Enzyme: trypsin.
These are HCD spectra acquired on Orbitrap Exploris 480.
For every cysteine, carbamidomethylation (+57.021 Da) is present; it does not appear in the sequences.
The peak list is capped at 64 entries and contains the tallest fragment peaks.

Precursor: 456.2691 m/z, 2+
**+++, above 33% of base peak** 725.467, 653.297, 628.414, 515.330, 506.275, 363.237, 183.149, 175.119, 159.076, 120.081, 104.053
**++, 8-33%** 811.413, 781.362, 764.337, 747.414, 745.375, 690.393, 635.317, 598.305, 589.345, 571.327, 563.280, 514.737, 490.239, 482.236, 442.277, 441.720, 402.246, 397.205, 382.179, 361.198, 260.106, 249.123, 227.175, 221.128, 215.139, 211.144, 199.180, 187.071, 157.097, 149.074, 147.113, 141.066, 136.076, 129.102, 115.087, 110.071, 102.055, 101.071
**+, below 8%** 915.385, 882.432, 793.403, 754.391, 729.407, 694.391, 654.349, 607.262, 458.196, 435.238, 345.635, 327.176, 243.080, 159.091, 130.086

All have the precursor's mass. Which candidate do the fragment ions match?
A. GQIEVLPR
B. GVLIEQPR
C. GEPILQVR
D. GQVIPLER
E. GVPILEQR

The answer is C, GEPILQVR. Count the b and y ions that match: 1 for A, 2 for B, 8 for C, 1 for D and 2 for E.

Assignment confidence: 95%
Matched peaks:
175.119 → y1
402.246 → y3
515.330 → y4
628.414 → y5
725.467 → y6
363.237 → y6^2
187.071 → b2
397.205 → b4
159.076 → a2
101.071 → imm(Q)
102.055 → imm(E)